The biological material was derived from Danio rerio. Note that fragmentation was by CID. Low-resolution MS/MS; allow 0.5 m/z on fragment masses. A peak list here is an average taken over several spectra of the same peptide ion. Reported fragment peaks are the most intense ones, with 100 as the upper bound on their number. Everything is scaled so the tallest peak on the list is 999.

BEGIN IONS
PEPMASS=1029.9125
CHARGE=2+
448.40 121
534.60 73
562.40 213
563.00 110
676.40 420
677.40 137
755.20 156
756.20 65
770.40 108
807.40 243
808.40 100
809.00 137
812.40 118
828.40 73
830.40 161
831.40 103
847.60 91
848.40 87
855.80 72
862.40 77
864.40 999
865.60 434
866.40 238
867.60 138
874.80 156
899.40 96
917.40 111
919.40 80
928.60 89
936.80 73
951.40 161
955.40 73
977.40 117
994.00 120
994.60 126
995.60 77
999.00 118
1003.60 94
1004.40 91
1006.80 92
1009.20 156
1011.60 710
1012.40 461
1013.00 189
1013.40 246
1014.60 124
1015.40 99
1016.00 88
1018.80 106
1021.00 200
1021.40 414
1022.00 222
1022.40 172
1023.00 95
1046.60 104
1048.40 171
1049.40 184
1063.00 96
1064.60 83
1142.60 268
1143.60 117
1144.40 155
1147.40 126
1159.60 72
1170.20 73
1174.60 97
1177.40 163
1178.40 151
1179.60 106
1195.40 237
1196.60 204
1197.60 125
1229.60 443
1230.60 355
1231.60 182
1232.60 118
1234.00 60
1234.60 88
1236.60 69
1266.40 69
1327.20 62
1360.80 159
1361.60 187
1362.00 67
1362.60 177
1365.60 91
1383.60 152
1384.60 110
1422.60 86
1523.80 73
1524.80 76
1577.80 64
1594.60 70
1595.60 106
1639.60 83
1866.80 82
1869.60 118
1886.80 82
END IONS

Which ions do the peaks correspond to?
448.40 y3; 562.40 y4; 676.40 y5; 677.40 y5 isotope; 807.40 y6; 808.40 y6 isotope; 812.40 b7-H2O; 830.40 b7; 831.40 b7 isotope; 864.40 y7; 865.60 y7 isotope; 899.40 b8-H2O; 917.40 b8; 1011.60 y8; 1012.40 y8 isotope; 1021.40 precursor-H2O++; 1048.40 b9; 1142.60 y9; 1143.60 y9 isotope; 1195.40 b10; 1196.60 b10 isotope; 1229.60 y10; 1230.60 y10 isotope; 1234.60 b11-H2O; 1365.60 b12-H2O; 1383.60 b12; 1384.60 b12 isotope; 1523.80 y12; 1524.80 y12 isotope; 1594.60 b14-NH3; 1866.80 b16-H2O

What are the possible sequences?
GEYADYMSMFGMNNC[+57.0215]IR [firm]

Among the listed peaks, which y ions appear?
y3, y4, y5, y6, y7, y8, y9, y10 and y12.

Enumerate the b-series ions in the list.
b7, b8, b9, b10 and b12.